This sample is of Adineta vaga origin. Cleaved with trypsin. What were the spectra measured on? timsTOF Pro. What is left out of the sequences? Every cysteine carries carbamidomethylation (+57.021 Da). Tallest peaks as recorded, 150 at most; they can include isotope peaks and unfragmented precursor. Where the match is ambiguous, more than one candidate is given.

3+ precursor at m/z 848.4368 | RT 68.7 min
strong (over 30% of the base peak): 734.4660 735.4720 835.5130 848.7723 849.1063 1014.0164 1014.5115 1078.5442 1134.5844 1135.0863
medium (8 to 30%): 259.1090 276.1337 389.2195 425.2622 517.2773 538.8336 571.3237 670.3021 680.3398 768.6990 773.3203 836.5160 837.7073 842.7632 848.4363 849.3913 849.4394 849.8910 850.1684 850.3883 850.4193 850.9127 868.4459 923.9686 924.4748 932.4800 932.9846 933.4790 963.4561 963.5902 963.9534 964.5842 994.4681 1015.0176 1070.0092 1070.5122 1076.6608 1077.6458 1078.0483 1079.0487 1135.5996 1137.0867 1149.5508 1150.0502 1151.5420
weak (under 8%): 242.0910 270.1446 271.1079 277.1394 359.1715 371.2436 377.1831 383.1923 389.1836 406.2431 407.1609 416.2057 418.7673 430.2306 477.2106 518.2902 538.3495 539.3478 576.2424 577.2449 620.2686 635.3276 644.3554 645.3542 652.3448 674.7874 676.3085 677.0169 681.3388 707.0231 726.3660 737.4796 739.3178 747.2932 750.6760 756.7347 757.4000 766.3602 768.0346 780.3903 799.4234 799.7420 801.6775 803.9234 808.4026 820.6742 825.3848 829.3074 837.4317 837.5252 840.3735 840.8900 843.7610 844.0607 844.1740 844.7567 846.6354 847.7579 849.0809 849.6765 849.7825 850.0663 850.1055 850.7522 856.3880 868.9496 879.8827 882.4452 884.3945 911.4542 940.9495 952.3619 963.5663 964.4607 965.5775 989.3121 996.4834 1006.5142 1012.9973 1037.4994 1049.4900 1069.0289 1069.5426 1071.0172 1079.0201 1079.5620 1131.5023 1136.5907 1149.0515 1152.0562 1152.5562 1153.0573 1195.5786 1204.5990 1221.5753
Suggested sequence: FQLQYQT[+27.9949]EEQGTLNTPVIIHR - toss-up, 60% or FQLQYQTEEQGT[+27.9949]LNTPVIIHR - long shot, 25%
Fragment ions (top candidate): 259.1090 -> b2-NH3, 276.1337 -> b2, 277.1394 -> b2 iso1, 389.2195 -> b3, 425.2622 -> y3, 430.2306 -> int(TLNT), 517.2773 -> b4, 538.3495 -> y4, 539.3478 -> y4 iso1, 652.3448 -> a5, 680.3398 -> b5, 681.3388 -> b5 iso1, 734.4660 -> y6, 735.4720 -> y6 iso1, 803.9234 -> y14++, 808.4026 -> b6, 835.5130 -> y7, 836.5160 -> y7 iso1, 837.5252 -> y7 iso2, 842.7632 -> prec-NH3+++, 848.4363 -> prec+++, 848.7723 -> prec+++ iso1, 849.1063 -> prec+++ iso2, 849.4394 -> prec+++ iso3, 868.4459 -> y15++, 868.9496 -> y15++ iso1, 923.9686 -> y16-NH3++, 924.4748 -> y16-NH3++ iso1, 932.4800 -> y16++, 932.9846 -> y16++ iso1, 933.4790 -> y16++ iso2, 1014.0164 -> y17++, 1014.5115 -> y17++ iso1, 1015.0176 -> y17++ iso2, 1069.0289 -> y18-H2O++, 1078.0483 -> y18++, 1078.5442 -> y18++ iso1, 1079.0487 -> y18++ iso2, 1134.5844 -> y19++, 1135.0863 -> y19++ iso1